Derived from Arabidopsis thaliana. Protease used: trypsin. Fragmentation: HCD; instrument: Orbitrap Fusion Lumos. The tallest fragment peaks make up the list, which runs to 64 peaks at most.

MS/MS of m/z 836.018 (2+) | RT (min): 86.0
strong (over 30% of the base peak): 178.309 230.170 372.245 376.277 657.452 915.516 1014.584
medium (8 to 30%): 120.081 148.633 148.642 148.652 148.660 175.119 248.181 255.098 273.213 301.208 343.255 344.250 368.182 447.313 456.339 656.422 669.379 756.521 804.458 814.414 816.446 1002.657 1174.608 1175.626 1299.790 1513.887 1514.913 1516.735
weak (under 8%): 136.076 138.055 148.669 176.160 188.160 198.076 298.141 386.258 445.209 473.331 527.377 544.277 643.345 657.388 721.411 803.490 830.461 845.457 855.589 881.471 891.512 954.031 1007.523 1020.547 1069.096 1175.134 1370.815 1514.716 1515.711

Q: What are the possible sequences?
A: (tmt)-AAPAEFVVPLAK(tmt)
Reliability: very high

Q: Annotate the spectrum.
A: [(120.081, "F immonium"), (230.170, "cleaved tag"), (273.213, "a1"), (298.141, "int PAE"), (301.208, "b1"), (344.250, "a2"), (372.245, "b2"), (376.277, "y1"), (445.209, "int PAEF"), (447.313, "y2"), (544.277, "int PAEFV"), (643.345, "int PAEFVV"), (657.452, "y4"), (669.379, "b5"), (756.521, "y5"), (816.446, "b6"), (855.589, "y6"), (915.516, "b7"), (1002.657, "y7"), (1014.584, "b8"), (1299.790, "y10")]

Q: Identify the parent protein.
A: Auxin response factor 7 (ARF7, P93022), residues 271 to 282; the same sequence is also encoded elsewhere (other genes: 5).

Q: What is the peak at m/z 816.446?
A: The annotation at m/z 816.446 is b6, which stands for the first 6 residues (AAPAEF), charge 1+.

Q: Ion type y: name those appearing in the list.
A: y1, y2, y4, y5, y6, y7 and y10.